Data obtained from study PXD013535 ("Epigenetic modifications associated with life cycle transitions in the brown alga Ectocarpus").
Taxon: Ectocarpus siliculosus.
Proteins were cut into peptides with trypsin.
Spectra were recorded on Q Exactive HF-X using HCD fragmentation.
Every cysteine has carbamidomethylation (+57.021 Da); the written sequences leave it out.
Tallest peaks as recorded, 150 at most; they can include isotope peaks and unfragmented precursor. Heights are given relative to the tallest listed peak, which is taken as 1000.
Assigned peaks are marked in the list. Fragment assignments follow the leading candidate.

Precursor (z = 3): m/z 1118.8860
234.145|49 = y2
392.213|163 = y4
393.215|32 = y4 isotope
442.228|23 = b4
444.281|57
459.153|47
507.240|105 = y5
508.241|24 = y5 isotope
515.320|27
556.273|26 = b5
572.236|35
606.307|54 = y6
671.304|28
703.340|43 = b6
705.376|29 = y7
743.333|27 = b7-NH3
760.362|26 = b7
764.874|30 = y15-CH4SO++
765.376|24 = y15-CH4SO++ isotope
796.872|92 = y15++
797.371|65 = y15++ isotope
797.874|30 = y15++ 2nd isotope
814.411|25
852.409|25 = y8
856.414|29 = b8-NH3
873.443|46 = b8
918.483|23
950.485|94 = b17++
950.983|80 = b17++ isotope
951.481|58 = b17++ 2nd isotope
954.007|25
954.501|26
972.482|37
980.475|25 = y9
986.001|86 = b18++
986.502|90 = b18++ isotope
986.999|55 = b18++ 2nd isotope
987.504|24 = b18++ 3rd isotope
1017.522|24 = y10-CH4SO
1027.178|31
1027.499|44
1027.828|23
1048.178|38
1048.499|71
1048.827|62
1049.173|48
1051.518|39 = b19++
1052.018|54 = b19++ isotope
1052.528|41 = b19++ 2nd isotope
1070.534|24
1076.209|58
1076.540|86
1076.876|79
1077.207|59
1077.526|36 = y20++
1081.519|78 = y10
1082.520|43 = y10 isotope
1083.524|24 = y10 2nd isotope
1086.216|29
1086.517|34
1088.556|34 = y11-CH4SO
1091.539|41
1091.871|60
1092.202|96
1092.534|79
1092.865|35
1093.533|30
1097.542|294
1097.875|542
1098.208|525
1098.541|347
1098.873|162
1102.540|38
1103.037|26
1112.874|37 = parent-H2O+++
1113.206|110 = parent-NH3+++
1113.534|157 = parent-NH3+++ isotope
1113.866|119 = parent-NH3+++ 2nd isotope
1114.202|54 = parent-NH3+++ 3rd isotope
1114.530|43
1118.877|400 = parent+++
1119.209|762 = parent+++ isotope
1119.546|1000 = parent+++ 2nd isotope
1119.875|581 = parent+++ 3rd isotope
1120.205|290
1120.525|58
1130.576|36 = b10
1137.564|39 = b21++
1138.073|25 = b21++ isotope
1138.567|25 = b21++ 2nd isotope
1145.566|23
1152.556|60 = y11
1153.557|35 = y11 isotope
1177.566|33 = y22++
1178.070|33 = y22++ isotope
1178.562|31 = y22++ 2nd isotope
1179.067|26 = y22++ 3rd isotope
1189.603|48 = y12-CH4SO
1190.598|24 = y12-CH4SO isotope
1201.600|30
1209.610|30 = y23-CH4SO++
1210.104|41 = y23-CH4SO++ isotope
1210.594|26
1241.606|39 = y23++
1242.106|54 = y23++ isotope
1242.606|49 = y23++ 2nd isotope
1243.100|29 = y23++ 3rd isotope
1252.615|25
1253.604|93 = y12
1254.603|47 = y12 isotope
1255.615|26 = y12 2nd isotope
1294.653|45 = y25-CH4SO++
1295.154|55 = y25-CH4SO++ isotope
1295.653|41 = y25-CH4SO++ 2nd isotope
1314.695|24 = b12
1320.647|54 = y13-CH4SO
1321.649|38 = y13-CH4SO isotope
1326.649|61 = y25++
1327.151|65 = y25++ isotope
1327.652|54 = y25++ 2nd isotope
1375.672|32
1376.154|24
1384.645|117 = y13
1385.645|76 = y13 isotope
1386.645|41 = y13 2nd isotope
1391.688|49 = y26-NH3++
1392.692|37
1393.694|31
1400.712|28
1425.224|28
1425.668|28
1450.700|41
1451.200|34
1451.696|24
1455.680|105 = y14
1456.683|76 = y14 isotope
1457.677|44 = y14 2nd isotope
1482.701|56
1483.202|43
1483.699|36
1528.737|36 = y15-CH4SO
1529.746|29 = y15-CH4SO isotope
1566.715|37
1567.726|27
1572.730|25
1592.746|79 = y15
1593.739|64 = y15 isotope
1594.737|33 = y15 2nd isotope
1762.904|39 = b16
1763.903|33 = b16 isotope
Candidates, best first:
1. VINDNFGIKEALM(+15.99)TTVHAMTATQM(+15.99)VVDGTSK	99%
Theoretical neutral mass: 3353.6305 Da; Precursor error: +1.7 ppm; Matched intensity: 62%; Bonds covered: 22 of 30; Protein match: Glyceraldehyde-3-phosphate dehydrogenase (GAP, D7FSU9); Neutral mass: 3353.636 Da